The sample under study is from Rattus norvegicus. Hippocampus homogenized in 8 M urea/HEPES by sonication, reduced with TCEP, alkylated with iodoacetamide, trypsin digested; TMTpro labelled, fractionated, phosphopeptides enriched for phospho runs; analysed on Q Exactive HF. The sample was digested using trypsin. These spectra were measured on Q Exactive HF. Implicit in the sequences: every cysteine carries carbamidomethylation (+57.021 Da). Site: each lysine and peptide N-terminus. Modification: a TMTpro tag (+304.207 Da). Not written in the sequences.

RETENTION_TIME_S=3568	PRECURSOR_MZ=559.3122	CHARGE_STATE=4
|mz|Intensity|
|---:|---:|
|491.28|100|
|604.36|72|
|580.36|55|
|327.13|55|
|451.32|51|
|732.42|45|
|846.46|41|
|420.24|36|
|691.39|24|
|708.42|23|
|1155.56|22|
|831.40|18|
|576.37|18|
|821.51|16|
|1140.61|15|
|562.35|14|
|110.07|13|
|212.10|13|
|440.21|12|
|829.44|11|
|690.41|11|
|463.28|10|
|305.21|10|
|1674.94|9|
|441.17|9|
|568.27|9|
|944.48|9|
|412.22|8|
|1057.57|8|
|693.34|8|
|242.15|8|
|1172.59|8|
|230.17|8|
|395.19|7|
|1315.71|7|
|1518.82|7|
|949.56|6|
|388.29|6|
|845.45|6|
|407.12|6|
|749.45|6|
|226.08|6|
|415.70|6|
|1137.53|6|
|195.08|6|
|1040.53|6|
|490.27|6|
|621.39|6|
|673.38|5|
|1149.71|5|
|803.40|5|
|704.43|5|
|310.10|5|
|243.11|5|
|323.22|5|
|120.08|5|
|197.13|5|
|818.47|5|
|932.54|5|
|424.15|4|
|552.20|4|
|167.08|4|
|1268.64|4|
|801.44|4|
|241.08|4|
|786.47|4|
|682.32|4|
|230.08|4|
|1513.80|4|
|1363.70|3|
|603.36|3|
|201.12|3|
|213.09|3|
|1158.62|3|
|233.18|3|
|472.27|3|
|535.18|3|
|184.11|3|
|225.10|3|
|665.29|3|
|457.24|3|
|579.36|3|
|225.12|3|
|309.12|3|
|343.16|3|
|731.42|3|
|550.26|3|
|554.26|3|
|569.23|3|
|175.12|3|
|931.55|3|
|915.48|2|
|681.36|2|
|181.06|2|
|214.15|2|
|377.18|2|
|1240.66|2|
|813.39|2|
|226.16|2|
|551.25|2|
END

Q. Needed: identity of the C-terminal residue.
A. The residue is lysine (K).

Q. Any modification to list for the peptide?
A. None to report.

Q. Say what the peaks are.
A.
- internal NP-CO, 184.11
- internal NP, 212.10
- internal IQ-CO, 214.15
- y1^2+, 226.16
- internal ND, 230.08
- internal IQ, 242.15
- internal QN, 243.11
- whole tag, 305.21
- internal PND, 327.13
- internal NDI, 343.16
- b1, 420.24
- internal PNDI, 440.21
- internal NPND, 441.17
- y1, 451.32
- a2, 463.28
- b2, 491.28
- y2-H2O, 562.35
- internal PNDIQ, 568.27
- a3, 576.37
- y2, 580.36
- b3, 604.36
- internal PNDIQL, 681.36
- y3-H2O, 690.41
- y3-NH3, 691.39
- a4, 704.43
- y3, 708.42
- b4, 732.42
- a5, 818.47
- y4, 821.51
- b5-NH3, 829.44
- b5, 846.46
- y5-H2O, 931.55
- y5-NH3, 932.54
- y5, 949.56
- b7-NH3, 1040.53
- b7, 1057.57
- b8-NH3, 1155.56
- b8, 1172.59
- b9-NH3, 1268.64

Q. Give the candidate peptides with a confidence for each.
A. DAIQNPNDIQLQEK
Certainty: confident, 99%

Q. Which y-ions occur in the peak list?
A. y1, y2, y3, y4 and y5.

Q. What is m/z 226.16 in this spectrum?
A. Ion y1^2+ is the peak at m/z 226.16: the last residue (K), charge 2+.

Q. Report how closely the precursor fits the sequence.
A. Calculated m/z 559.3123 implies an error of -0.1 ppm.